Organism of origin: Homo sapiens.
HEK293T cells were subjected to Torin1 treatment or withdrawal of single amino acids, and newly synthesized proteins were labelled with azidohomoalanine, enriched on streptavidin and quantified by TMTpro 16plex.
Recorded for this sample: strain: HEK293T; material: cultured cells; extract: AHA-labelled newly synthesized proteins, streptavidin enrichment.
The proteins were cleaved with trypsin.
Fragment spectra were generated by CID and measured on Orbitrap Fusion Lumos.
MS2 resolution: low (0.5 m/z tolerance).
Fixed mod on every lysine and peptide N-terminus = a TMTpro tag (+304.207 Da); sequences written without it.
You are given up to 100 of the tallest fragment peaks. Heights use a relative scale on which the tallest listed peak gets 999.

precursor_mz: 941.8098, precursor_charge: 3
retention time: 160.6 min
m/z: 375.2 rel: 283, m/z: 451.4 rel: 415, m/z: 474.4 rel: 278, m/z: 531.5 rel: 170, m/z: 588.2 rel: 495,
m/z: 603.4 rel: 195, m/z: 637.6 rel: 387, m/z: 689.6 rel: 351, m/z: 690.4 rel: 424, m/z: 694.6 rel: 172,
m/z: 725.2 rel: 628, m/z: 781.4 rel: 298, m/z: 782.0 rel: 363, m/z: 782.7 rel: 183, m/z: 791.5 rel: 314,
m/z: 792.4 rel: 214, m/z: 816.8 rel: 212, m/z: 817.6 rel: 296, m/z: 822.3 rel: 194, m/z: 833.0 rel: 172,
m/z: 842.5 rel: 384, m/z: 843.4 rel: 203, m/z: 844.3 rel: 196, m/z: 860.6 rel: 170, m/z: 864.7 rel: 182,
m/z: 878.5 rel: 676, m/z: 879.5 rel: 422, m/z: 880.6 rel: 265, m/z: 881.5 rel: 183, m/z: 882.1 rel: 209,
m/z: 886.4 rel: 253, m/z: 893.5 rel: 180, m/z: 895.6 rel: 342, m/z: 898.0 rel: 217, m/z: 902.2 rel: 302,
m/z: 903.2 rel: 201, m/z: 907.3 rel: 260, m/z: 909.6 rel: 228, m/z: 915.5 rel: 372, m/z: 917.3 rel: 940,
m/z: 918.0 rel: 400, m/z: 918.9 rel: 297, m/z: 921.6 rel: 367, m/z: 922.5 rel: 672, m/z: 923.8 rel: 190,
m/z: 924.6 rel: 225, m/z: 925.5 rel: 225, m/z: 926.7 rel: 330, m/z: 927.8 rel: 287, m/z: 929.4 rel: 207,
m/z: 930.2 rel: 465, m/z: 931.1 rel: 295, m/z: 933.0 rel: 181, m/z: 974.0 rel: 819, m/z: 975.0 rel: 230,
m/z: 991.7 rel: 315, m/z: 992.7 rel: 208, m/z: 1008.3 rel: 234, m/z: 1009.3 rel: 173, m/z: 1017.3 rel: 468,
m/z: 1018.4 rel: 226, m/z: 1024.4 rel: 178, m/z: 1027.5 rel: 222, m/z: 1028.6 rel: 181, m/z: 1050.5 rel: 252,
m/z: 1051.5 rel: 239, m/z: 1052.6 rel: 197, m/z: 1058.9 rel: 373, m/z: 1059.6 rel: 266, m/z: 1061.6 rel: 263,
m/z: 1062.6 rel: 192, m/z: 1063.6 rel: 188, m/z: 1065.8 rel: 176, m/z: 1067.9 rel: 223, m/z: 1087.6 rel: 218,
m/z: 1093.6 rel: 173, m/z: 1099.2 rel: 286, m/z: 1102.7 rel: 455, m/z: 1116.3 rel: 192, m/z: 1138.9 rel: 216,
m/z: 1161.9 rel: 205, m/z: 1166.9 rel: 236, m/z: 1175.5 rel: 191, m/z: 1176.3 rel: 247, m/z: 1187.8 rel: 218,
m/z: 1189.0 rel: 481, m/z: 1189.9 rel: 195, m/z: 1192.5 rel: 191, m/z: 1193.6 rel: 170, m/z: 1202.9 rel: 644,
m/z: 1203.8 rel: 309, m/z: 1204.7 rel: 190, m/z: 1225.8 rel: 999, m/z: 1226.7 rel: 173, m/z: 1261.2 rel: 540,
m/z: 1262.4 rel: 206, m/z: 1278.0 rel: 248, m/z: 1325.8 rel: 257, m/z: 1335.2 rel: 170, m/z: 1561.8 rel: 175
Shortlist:
1. EQWLEAMQGAIAEALSTSEVAER (near certain)
PTMs: only the fixed ones | Chemical formula: C115[13C]7H196N30[15N]2O42S | Theoretical neutral mass: 2822.4081 Da | Error: -0.2 ppm | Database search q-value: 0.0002 | Protein match: Arf-GAP with Rho-GAP domain, ANK repeat and PH domain-containing protein 1 (ARAP1, Q96P48) | Organism: Homo sapiens
What each peak is: y3 = 375.2, y4 = 474.4, y5 = 603.4, y6 = 690.4, y7 = 791.5, y8 = 878.5, y9 = 991.7, b6 = 1061.6, b7 = 1192.5, b11 = 1561.8, b11^2 = 781.4, b15^2 = 974.0, b16^2 = 1017.3, b17^2 = 1067.9, b12^2 or y16^2 = 816.8, b14^2 or y18^2 = 917.3, b19^2 or b7-17 = 1175.5, y8 13C = 879.5, y9 13C = 992.7, b7 13C = 1193.6